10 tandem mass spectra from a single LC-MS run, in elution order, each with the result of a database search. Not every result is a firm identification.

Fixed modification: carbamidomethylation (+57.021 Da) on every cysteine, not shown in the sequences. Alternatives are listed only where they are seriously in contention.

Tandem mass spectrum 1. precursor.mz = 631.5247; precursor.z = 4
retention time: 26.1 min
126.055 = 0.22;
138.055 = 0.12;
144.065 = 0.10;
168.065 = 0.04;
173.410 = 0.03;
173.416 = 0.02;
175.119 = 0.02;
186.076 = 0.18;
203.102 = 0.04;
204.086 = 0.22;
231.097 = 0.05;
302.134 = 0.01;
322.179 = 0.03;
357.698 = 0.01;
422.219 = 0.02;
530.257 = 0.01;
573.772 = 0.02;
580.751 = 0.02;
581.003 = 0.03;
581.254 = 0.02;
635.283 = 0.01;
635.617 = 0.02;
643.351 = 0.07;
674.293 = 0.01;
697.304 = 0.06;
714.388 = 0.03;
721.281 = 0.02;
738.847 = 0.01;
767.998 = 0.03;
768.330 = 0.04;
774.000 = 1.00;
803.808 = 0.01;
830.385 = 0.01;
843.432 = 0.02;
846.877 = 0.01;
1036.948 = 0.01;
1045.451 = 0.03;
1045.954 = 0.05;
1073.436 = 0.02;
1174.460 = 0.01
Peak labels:
mz,ion
175.119,y1 +R
643.351,y5
322.179,y5^2+
714.388,y6 +A
357.698,y6^2+
843.432,y7 +E
422.219,y7^2+
530.257,y9^2+ +SE
573.772,y10^2+ +S
830.385,y15^2+
635.283,y17^3+ +ED
1045.451,y19^2+ +AD
697.304,y19^3+
231.097,b2 +TE
302.134,b3 +A
1174.460,b11
803.808,b15^2+
1073.436,b20^2+
1036.948,y19-NH3^2+
203.102,a2
138.055,oxonium HexNAc fragment
144.065,oxonium HexNAc fragment
168.065,oxonium HexNAc-2H2O
186.076,oxonium HexNAc-H2O
204.086,oxonium HexNAc
580.751,Y0^4+
774.000,Y0^3+
581.003,Y0^4+ isotope
581.254,Y0^4+ 2nd isotope
635.617,y17^3+ isotope
1045.954,y19^2+ isotope
Ranked matches:
1) TEADEDRGQGDSSEEAPKQDR, carrying O-linked sugar of composition HexNAc1 (+203.079 Da) at an undetermined site 90%

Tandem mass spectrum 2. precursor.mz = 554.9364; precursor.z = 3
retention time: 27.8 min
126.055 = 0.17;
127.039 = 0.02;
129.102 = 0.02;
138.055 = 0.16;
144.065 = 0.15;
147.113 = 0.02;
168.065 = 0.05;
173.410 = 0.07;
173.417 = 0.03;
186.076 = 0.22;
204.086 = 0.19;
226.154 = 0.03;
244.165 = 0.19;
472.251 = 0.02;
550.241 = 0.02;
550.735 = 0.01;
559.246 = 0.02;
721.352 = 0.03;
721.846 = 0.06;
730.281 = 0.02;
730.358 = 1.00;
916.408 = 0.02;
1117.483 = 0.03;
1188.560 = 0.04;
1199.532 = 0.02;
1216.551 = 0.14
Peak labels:
mz,ion
147.113,y1 +K
244.165,y2 +P
472.251,b4
916.408,b8
1117.483,b10 +NS
559.246,b10^2+
1216.551,b11 +V
129.102,y1-H2O
226.154,y2-H2O
550.241,b10-H2O^2+
550.735,b10-NH3^2+
1199.532,b11-NH3
1188.560,a11
138.055,oxonium HexNAc fragment
144.065,oxonium HexNAc fragment
168.065,oxonium HexNAc-2H2O
186.076,oxonium HexNAc-H2O
204.086,oxonium HexNAc
730.358,Y0^2+
Ranked matches:
1) VRTDSNNENSVPK, carrying O-linked sugar of composition HexNAc1 (+203.079 Da) at an undetermined site 90%

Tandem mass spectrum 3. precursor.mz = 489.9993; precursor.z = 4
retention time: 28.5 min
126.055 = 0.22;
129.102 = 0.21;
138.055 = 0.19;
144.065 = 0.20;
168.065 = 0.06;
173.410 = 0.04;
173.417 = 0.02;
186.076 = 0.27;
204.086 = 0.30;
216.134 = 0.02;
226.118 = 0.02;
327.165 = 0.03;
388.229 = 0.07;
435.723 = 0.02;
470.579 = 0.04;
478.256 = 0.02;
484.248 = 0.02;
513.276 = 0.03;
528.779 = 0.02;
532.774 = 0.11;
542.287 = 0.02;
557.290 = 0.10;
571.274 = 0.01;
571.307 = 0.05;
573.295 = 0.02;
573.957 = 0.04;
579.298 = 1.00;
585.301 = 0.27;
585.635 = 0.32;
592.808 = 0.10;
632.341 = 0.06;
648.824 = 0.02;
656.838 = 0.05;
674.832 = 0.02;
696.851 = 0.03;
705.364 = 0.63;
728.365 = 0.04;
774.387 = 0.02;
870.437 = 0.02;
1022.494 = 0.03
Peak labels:
mz,ion
388.229,y3 +VNR
728.365,y6 +PQD
478.256,y8^2+ +AR
528.779,y9^2+ +T
557.290,y10^2+ +G
592.808,y11^2+ +A
656.838,y12^2+ +Q
705.364,y13^2+ +P
470.579,y13^3+
513.276,y14^3+ +K
542.287,y15^3+ +S
870.437,b9
435.723,b9^2+
696.851,y13-NH3^2+
327.165,b3-H2O
674.832,b13-H2O^2+
138.055,oxonium HexNAc fragment
144.065,oxonium HexNAc fragment
168.065,oxonium HexNAc-2H2O
186.076,oxonium HexNAc-H2O
204.086,oxonium HexNAc
585.301,Y0^3+
216.134,int(SK)
226.118,int(PQ)
585.635,Y0^3+ isotope
Ranked matches:
1) ESKPQAGTARPQDVNR and O-linked sugar of composition HexNAc1 (+203.079 Da), position not fixed by the fragments 90%

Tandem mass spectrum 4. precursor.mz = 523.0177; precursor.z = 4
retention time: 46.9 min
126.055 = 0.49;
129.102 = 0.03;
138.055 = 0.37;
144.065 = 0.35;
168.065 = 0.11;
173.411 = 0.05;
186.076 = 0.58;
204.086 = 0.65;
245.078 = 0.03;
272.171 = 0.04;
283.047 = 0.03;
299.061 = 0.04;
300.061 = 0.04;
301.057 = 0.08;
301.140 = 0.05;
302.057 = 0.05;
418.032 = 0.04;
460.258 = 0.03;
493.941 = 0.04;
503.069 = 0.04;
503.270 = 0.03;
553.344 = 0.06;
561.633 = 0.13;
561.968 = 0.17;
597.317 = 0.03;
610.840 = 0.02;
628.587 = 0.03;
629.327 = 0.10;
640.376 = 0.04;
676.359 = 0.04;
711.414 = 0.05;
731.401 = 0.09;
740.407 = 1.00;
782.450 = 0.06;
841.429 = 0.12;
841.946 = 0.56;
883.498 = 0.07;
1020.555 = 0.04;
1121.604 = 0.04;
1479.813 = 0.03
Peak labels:
mz,ion
272.171,y2 +PR
553.344,y5 +PAL
640.376,y6 +S
711.414,y7 +A
782.450,y8 +A
883.498,y9 +T
1020.555,y10 +H
1121.604,y11 +T
610.840,y12^2+ +V
676.359,y13^2+ +M
460.258,b4
597.317,b5 +H
138.055,oxonium HexNAc fragment
144.065,oxonium HexNAc fragment
168.065,oxonium HexNAc-2H2O
186.076,oxonium HexNAc-H2O
204.086,oxonium HexNAc
493.941,Y0^3+
561.633,Y1^3+
740.407,Y0^2+
841.946,Y1^2+
1479.813,Y0
561.968,Y1^3+ isotope
Ranked matches:
1) KMVTHTAASPALPR, carrying O-linked sugar of composition HexNAc3 (+609.238 Da) at an undetermined site 90%

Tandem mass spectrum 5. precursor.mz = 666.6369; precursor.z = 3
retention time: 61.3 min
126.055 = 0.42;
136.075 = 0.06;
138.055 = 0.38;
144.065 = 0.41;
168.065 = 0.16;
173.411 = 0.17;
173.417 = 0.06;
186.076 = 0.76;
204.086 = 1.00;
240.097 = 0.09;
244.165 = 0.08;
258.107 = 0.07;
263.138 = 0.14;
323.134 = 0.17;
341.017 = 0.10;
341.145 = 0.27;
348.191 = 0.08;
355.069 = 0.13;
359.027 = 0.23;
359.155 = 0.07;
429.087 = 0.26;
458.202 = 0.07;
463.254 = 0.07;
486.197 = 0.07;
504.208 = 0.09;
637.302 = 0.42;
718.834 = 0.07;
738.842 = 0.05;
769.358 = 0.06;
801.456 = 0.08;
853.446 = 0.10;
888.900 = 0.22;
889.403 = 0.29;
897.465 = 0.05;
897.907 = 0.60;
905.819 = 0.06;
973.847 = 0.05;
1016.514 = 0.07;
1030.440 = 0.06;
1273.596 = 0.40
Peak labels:
mz,ion
244.165,y2 +PK
853.446,y9
1016.514,y10 +Y
1273.596,y12 +PC
637.302,y12^2+
718.834,y13^2+ +Y
769.358,y14^2+ +T
258.107,b2 +EQ
359.155,b3 +T
240.097,b2-H2O
341.145,b3-H2O
504.208,b4-H2O
138.055,oxonium HexNAc fragment
144.065,oxonium HexNAc fragment
168.065,oxonium HexNAc-2H2O
186.076,oxonium HexNAc-H2O
204.086,oxonium HexNAc
897.907,Y0^2+
136.075,imm(Y)
Ranked matches:
1) EQTYPCYSGASGLHPK and O-linked sugar of composition HexNAc1 (+203.079 Da), position not fixed by the fragments 90%

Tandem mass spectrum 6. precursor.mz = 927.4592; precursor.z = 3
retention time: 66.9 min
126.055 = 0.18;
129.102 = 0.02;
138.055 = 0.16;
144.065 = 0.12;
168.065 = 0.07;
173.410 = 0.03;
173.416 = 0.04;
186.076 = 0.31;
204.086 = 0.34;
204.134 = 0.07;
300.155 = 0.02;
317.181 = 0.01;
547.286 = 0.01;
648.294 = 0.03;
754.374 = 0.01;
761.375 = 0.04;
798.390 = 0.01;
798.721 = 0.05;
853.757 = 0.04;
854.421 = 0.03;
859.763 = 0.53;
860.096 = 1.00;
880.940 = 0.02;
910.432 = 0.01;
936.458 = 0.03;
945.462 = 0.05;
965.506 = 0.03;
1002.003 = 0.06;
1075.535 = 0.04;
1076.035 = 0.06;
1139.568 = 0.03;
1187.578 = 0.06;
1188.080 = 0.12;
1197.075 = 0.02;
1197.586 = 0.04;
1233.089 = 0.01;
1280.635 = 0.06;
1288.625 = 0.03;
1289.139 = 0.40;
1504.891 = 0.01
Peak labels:
mz,ion
204.134,y2 +GK
648.294,y6
761.375,y7 +I
880.940,y15^2+
945.462,y16^2+ +E
1002.003,y17^2+ +L
1075.535,y18^2+ +F
1139.568,y19^2+ +Q
1197.075,y20^2+ +D
798.390,y20^3+
300.155,b3 +LAD
965.506,b16^2+
1187.578,b20^2+
129.102,y1-H2O
936.458,y16-H2O^2+
1188.080,y20-H2O^2+
138.055,oxonium HexNAc fragment
144.065,oxonium HexNAc fragment
168.065,oxonium HexNAc-2H2O
186.076,oxonium HexNAc-H2O
204.086,oxonium HexNAc
859.763,Y0^3+
1289.139,Y0^2+
860.096,Y0^3+ isotope
1076.035,y18^2+ isotope
1197.586,y20^2+ isotope
Ranked matches:
1) LADQFLEEQKQETQKIQSNDGK, carrying O-linked sugar of composition HexNAc1 (+203.079 Da) at an undetermined site 90%

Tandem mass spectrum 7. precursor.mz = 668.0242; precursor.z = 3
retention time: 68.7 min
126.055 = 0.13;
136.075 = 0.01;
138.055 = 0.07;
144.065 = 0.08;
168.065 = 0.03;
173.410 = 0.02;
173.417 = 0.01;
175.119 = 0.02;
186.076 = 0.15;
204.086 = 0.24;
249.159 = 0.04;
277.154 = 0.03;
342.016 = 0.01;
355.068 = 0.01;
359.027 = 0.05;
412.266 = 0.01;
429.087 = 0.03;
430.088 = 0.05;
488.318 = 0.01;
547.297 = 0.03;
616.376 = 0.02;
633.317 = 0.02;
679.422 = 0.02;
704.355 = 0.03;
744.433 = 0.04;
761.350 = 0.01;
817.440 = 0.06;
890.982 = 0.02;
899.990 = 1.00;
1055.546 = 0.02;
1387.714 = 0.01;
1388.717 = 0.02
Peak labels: -
Ranked matches: unknown

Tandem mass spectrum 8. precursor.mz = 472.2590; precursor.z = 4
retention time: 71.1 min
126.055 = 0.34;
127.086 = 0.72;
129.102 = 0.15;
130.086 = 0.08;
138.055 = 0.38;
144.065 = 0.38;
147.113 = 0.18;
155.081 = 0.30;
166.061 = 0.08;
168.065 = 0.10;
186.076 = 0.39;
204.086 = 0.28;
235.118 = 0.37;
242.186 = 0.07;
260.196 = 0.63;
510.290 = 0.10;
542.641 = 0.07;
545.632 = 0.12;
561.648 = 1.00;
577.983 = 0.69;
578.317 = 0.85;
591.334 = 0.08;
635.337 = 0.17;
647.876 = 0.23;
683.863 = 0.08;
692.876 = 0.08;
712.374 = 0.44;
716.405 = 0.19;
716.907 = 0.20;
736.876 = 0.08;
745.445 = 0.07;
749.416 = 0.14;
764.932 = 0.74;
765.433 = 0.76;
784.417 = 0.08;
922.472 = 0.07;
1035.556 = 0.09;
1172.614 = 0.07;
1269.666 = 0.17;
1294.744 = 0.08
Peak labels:
mz,ion
147.113,y1 +K
260.196,y2 +L
784.417,y7
591.334,y10^2+ +QIR
1294.744,y11 +L
647.876,y11^2+
716.405,y12^2+ +H
764.932,y13^2+ +P
510.290,y13^3+
542.641,y14^3+ +P
155.081,b2 +GP
712.374,b13^2+
129.102,y1-H2O
130.086,y1-NH3
242.186,y2-H2O
127.086,a2
138.055,oxonium HexNAc fragment
144.065,oxonium HexNAc fragment
168.065,oxonium HexNAc-2H2O
186.076,oxonium HexNAc-H2O
204.086,oxonium HexNAc
561.648,Y0^3+
235.118,int(PH)
745.445,int(PHLQIR)
716.907,y12^2+ isotope
765.433,y13^2+ isotope
Ranked matches:
1) GPPHLQIRPPS(O-HexNAc1)QDLK 90%

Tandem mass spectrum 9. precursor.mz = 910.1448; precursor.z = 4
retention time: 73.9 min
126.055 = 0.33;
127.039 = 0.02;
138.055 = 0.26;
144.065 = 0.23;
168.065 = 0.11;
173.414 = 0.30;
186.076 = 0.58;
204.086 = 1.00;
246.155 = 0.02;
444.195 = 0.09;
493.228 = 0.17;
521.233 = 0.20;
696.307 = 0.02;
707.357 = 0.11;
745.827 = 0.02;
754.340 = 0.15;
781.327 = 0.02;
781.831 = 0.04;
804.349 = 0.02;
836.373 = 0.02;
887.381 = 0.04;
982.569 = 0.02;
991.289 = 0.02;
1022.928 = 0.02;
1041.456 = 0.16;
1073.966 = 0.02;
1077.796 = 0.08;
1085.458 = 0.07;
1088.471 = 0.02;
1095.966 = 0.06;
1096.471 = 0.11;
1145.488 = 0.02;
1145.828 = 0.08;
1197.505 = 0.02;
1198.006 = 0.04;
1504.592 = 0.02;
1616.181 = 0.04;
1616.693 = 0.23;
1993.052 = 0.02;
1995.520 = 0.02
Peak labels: -
Ranked matches: unknown

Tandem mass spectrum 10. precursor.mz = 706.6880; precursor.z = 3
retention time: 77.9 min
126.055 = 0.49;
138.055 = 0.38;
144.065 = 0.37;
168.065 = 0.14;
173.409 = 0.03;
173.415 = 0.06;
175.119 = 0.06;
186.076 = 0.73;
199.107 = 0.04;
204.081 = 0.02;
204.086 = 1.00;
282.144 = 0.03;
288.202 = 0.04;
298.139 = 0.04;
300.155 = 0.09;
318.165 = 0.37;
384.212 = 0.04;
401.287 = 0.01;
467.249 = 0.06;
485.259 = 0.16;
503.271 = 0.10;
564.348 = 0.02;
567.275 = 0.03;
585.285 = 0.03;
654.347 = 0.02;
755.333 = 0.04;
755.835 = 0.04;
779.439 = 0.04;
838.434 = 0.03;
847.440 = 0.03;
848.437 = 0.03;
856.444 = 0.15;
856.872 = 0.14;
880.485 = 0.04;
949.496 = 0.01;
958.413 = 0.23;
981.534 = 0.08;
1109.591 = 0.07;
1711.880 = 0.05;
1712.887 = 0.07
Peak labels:
mz,ion
175.119,y1 +R
288.202,y2 +I
401.287,y3 +L
564.348,y4 +Y
779.439,y6 +SQ
880.485,y7 +T
981.534,y8 +T
1109.591,y9 +Q
298.139,b3-H2O
585.285,b6-H2O
138.055,oxonium HexNAc fragment
144.065,oxonium HexNAc fragment
168.065,oxonium HexNAc-2H2O
186.076,oxonium HexNAc-H2O
204.086,oxonium HexNAc
856.444,Y0^2+
1711.880,Y0
1712.887,Y0 isotope
Ranked matches:
1) ESVSSLQTTSQYLIR with O-linked sugar of composition HexNAc2 (+406.159 Da) (unlocalised) 90%

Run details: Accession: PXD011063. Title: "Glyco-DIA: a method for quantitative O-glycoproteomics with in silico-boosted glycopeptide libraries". Taxonomy: Homo sapiens. Recorded for this sample: material: cells; extract: tryptic digest, VVA lectin enrichment (Tn glycopeptides). Enzyme used for proteolysis: trypsin. Precursors were fragmented using HCD; instrument: Orbitrap Fusion.